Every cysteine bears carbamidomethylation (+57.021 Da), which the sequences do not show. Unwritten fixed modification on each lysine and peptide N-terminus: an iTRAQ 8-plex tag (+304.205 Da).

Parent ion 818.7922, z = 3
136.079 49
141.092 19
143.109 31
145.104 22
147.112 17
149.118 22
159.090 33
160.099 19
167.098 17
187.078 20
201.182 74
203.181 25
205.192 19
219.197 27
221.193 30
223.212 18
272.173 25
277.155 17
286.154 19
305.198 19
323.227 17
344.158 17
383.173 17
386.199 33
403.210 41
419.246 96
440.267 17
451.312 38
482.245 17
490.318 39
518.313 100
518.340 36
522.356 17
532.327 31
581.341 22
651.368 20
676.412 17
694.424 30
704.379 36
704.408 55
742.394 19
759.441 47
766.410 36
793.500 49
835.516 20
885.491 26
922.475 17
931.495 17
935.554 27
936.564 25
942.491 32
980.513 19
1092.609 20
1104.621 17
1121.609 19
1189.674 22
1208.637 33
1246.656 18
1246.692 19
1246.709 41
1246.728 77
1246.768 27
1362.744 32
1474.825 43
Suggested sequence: NVWIYLDGPGVTKPMR
Chance of being right: 99%
Modifications: only the fixed ones
Monoisotopic mass: 2453.3714 Da
Precursor mass error: -6.8 ppm
Matched intensity: 26%
Bonds covered: 8 of 15
Protein: Transglutaminase-like domain-containing protein (F13A1, A0ABI7ZQ87)
Position in protein: 663-678
Precursor neutral mass: 2453.355 Da
Residues the ladder does not order: N1-W3, I4-Y5, L6-D7, G8-P9, P14-R16
Peaks accounted for:
136.079 49 Imm-Y
141.092 19 none
143.109 31 none
145.104 22 none
147.112 17 none
149.118 22 none
159.090 33 Imm-W
160.099 19 none
167.098 17 none
187.078 20 none
201.182 74 none
203.181 25 none
205.192 19 none
219.197 27 none
221.193 30 none
223.212 18 none
272.173 25 none
277.155 17 none
286.154 19 none
305.198 19 none
323.227 17 none
344.158 17 none
383.173 17 none
386.199 33 none
403.210 41 y3
419.246 96 none
440.267 17 none
451.312 38 none
482.245 17 none
490.318 39 none
518.313 100 y6++
518.340 36 none
522.356 17 none
532.327 31 none
581.341 22 none
651.368 20 none
676.412 17 a3
694.424 30 none
704.379 36 none
704.408 55 b3
742.394 19 none
759.441 47 none
766.410 36 none
793.500 49 none
835.516 20 y4
885.491 26 none
922.475 17 none
931.495 17 none
935.554 27 none
936.564 25 y5
942.491 32 none
980.513 19 none
1092.609 20 none
1104.621 17 none
1121.609 19 none
1189.674 22 none
1208.637 33 none
1246.656 18 none
1246.692 19 none
1246.709 41 none
1246.728 77 y9
1246.768 27 none
1362.744 32 b9
1474.825 43 y11

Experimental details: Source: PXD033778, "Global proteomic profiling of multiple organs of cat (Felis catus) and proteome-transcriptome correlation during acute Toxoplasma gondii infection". The sample is from Felis catus. Sample details: time: 7 days post-infection. Enzyme used for proteolysis: trypsin. Spectrometer: TripleTOF 5600.